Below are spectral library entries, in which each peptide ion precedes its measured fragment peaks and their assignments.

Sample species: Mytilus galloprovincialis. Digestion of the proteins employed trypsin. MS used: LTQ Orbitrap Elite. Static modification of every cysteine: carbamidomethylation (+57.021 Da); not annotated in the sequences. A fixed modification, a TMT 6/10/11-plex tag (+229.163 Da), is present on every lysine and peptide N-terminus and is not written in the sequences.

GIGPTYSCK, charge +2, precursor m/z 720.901
181.669 / 4
230.170 / 41 (cleaved tag)
253.254 / 81
255.261 / 74
257.255 / 43
259.262 / 41
259.275 / 100
287.192 / 27 (b1)
287.222 / 4
326.826 / 4
331.771 / 4
351.530 / 4
372.280 / 22 (a2)
376.276 / 6 (y1)
382.187 / 5
400.153 / 4
400.277 / 7 (b2)
457.298 / 12 (b3)
475.167 / 5
536.310 / 7 (y2)
542.776 / 5
561.319 / 4
614.616 / 5
623.339 / 12 (y3)
636.130 / 5
655.399 / 9 (b5)
786.403 / 7 (y4)
790.462 / 5
800.598 / 5
818.467 / 6 (b6)
849.170 / 5
984.508 / 10 (y6)
1041.519 / 21 (y7)
1069.430 / 7
1154.610 / 7 (y8)
1192.315 / 8
1283.668 / 27
1286.667 / 7
1350.045 / 6
1402.037 / 7
Confidence: secure